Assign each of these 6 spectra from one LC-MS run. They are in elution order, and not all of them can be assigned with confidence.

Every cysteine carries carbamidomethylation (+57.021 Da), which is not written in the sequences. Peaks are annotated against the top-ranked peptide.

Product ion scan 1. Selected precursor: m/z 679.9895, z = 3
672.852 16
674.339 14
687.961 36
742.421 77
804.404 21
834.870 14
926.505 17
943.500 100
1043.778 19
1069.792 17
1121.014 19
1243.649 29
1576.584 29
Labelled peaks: 742.421 (y6), 943.500 (y8 +SN), 1243.649 (y11 +NSV), 672.852 (y12²⁺ +T)
Likeliest peptide: AGSSEDFTNSVSNPDNIKR, tentative, 60%

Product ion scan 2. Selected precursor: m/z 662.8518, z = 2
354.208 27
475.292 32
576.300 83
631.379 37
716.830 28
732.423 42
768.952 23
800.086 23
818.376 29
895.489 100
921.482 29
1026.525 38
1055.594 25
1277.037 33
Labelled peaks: 475.292 (y5), 631.379 (y7 +GV), 732.423 (y8 +T), 895.489 (y9 +Y), 1026.525 (y10 +M)
Likeliest peptide: LGGAMYTGVAGTVK, good, 90%
Precursor error: +2.5 ppm; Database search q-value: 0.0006; Residues whose order the peaks leave open: L1-A4, G8-V9, A10-K14

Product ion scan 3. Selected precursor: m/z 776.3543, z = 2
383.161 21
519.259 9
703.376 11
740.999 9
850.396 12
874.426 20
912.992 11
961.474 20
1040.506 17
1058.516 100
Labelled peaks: 874.426 (y7), 961.474 (y8 +S), 1058.516 (y9 +P), 1040.506 (y9-H2O)
Likeliest peptide: YSDQPSPSDEWLK, good, 90%
Precursor error: +3.3 ppm; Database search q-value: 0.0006; Residues whose order the peaks leave open: Y1-Q4, P7-K13

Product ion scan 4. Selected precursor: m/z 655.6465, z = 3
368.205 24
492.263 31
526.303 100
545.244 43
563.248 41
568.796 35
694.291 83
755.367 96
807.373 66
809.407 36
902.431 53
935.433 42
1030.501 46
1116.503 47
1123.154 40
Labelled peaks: 526.303 (y5), 755.367 (y7 +DN), 902.431 (y8 +F), 1030.501 (y9 +Q), 563.248 (b5), 694.291 (b6 +M), 807.373 (b7 +L), 935.433 (b8 +Q), 545.244 (b5-H2O)
Likeliest peptide: TPNSYMLQQFDNPANPK, good, 90%
Precursor error: +4.0 ppm; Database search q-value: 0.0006; From protein: Cysteine synthase, chloroplastic/chromoplastic (OASB, P47999); Residues whose order the peaks leave open: T1-Y5, D11-N12, P13-K17

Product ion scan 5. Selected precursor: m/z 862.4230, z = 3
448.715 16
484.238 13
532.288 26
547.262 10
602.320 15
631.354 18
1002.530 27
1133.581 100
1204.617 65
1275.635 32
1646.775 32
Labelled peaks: 532.288 (y4), 631.354 (y5 +V), 1002.530 (y8 +EEL), 1133.581 (y9 +M), 1204.617 (y10 +A), 1275.635 (y11 +A)
Likeliest peptide: M(+15.99)VVSTYQAASGAGAAAMEELVQQTR, good, 90%
Precursor error: +8.1 ppm; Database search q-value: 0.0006; Residues whose order the peaks leave open: M1-A14, E18-L20, Q22-R25

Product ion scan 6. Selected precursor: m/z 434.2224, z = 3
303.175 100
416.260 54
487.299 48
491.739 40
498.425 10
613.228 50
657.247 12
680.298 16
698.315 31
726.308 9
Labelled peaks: 303.175 (y2 +QR), 416.260 (y3 +I), 487.299 (y4 +A)
Likeliest peptide: (-17.03)-QQMQAMLAIQR, good, 90%
Precursor error: +2.0 ppm; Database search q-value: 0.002; Residues whose order the peaks leave open: Q1-L7, Q10-R11

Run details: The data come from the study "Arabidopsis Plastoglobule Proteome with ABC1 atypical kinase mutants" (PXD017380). Sampled organism(s): Arabidopsis thaliana. Thylakoids pelleted from leaf homogenate; plastoglobules released by sonication and floated on sucrose, lyophilized; SDS-PAGE, lanes cut into 7 or 9 slices, in-gel trypsin digestion; label-free nano-LC-MS/MS on Q Exactive. Sample conditions: strain: Col-0; time: 2.5 weeks growth; medium: soil, 16 hour photoperiod. The digesting enzyme was trypsin. The mass spectrometer was Q Exactive.